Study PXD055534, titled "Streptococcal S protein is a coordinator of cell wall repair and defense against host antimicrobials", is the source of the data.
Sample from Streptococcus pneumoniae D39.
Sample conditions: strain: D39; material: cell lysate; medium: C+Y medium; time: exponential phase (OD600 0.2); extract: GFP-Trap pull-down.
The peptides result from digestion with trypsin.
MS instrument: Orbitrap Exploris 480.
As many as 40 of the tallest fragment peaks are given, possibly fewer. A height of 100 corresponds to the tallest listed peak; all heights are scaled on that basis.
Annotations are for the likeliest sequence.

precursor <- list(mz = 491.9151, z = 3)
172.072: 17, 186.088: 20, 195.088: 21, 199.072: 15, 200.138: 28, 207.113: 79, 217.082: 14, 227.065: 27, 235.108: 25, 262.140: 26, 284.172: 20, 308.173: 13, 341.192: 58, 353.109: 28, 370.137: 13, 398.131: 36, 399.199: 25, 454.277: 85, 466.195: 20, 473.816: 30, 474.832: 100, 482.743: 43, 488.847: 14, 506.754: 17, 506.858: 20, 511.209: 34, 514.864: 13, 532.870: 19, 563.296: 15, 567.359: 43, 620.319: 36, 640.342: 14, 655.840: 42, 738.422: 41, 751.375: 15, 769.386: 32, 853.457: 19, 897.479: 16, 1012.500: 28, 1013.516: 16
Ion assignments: 207.113 = a2; 235.108 = b2; 262.140 = y2; 399.199 = y3; 506.754 = y8^2; 563.296 = y9^2; 620.319 = y10^2; 640.342 = y5; 655.840 = y11^2; 751.375 = y6-H2O; 769.386 = y6; 897.479 = y7; 1012.500 = y8
Top hit: YANLDKEQLHDK
Conf.: 0.99
Modifications: none | Elemental formula: C64H100N18O22 | Calculated mass: 1472.7260 Da | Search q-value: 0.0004 | Precursor neutral mass: 1472.723 Da | Order taken from the database: Q8-L9, D11-K12
Probably mixed in: EDGNILGHK [z=2] - 284.172 = y2; 341.192 = y3; 454.277 = y4; 567.359 = y5; 738.422 = y7; 853.457 = y8